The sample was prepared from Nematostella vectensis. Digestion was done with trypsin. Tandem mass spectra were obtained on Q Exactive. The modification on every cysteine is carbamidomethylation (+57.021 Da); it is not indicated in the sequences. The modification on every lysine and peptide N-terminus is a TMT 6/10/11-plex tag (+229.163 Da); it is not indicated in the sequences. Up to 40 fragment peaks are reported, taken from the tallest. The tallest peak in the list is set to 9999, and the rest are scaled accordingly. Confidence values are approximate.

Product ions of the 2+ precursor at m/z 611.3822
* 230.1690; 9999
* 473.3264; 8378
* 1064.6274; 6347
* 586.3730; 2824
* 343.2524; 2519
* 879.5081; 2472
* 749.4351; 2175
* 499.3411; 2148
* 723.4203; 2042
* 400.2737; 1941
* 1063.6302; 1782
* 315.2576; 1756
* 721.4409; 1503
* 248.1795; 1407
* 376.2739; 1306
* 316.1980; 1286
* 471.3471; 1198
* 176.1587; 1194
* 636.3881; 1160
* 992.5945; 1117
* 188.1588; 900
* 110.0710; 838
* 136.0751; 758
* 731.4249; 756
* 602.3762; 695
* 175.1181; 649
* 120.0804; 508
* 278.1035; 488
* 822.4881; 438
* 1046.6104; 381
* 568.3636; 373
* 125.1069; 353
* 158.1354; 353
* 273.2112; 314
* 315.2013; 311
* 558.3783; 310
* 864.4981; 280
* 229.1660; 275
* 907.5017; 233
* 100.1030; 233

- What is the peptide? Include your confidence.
  LGVSYPK
Confidence in the match: 99%
Other possibilities: -

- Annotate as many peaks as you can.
  imm Y 136.0751, tag ion 230.1690, a(1) 315.2576, b(1) 343.2524, y(1) 376.2739, b(2) 400.2737, a(3) 471.3471, y(2) 473.3264, b(3) 499.3411, a(4) 558.3783, b(4)-H2O 568.3636, b(4) 586.3730, parent-H2O(2+) 602.3762, y(3) 636.3881, a(5) 721.4409, y(4) 723.4203, b(5)-H2O 731.4249, b(5) 749.4351, y(5) 822.4881, y(6) 879.5081

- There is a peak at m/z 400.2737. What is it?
  That peak, m/z 400.2737, is b(2): the first 2 residues (LG), charge 1+.

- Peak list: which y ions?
  y1, y2, y3, y4, y5 and y6.

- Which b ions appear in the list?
  b1, b2, b3, b4 and b5.